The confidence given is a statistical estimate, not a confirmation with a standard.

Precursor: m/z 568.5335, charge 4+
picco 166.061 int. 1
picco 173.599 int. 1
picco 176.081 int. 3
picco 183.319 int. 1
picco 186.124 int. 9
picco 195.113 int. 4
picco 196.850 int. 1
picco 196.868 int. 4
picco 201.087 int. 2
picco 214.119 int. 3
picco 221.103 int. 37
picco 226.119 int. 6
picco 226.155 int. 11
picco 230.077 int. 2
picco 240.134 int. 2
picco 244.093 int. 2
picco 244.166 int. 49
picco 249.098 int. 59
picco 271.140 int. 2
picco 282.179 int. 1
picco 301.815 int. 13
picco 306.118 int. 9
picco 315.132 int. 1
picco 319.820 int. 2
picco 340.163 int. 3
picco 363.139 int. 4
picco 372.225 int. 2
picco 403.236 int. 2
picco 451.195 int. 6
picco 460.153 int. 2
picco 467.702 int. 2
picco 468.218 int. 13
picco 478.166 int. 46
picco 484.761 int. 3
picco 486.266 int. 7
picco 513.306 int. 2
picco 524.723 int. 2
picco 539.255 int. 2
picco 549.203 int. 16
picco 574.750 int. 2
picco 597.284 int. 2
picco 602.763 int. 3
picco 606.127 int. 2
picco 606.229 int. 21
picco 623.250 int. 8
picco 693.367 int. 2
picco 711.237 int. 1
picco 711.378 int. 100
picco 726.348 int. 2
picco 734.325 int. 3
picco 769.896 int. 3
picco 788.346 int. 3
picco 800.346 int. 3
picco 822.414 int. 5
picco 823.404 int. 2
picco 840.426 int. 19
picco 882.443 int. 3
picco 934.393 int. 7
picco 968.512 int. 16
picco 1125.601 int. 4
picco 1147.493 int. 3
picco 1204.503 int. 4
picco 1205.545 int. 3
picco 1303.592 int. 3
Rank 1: [Gln->pyro-Glu]-QHGGDAGKAENVGVKEPQNGAPK, secure
Mods: cyclisation to pyroglutamate on the N-terminus
Elemental formula: C95H151N31O34
Monoisotopic mass: 2270.1040 Da
Error: +0.4 ppm
Share of listed intensity explained: 84%
Bond coverage: 17 of 22
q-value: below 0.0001
Protein match: Uncharacterized protein (SMACR_05340, A0A8S8ZSR6)
Measured neutral mass: 2270.105 Da
Order not shown by the fragments: Q1-H2, A9-E10, P17-Q18, G20-A21, P22-K23
Ions assigned:
711.378  y_7
249.098  b_2
244.166  y_2
478.166  b_5
221.103  a_2
606.229  b_7
840.426  y_8
549.203  b_6
968.512  y_9
468.218  internal PQNGA
226.155  y_2-H2O
306.118  b_3
186.124  internal GK
486.266  y_5
934.393  b_10
226.119  internal PQ
822.414  y_8-H2O
363.139  b_4
734.325  b_8
484.761  y_9²⁺
1147.493  b_12
602.763  b_13²⁺
1303.592  b_14
340.163  internal PQN
214.119  internal NV
524.723  b_11²⁺
467.702  b_10²⁺
460.153  b_5-H2O
823.404  y_8-NH3
271.140  internal NVG
201.087  internal AE
230.077  internal GGD
372.225  y_4
244.093  internal EN

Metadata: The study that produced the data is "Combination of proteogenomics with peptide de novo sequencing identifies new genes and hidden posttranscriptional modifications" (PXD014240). Sample species: Sordaria macrospora. Conditions of this sample: strain: R19027 (wild type); genotype: wild type; genome: PRJNA391581; material: mycelium; time: 7 days; medium: BMM liquid medium; method: trypsin digestion, pH 8. Digested with trypsin.